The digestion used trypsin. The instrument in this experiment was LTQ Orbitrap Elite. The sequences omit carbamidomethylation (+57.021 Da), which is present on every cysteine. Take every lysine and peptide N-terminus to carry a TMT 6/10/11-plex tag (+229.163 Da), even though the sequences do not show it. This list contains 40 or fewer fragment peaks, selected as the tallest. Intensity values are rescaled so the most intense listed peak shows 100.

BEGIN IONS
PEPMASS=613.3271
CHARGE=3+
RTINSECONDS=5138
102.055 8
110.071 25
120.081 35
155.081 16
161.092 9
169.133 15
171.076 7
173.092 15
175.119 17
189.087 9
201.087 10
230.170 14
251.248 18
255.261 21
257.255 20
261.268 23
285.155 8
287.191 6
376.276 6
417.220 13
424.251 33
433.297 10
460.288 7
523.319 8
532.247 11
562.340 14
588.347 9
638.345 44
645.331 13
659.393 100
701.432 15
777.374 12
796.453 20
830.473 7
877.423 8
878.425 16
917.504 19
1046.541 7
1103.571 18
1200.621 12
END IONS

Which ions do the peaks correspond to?
175.119 -> y(1) +R; 460.288 -> y(4) +TAI; 588.347 -> y(5) +Q; 701.432 -> y(6) +L; 830.473 -> y(7) +E; 917.504 -> y(8) +S; 1046.541 -> y(9) +E; 1103.571 -> y(10) +G; 1200.621 -> y(11) +P; 287.191 -> b(1) +G; 424.251 -> b(2) +H; 523.319 -> b(3) +V; 638.345 -> b(4) +D; 102.055 -> imm. E; 110.071 -> imm. H; 230.170 -> whole tag

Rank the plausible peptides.
GHVDPGESELQTAIR
Confidence in the match: 99%

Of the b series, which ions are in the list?
b1, b2, b3 and b4.

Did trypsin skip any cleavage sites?
No missed sites.

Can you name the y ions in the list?
y1, y4, y5, y6, y7, y8, y9, y10 and y11.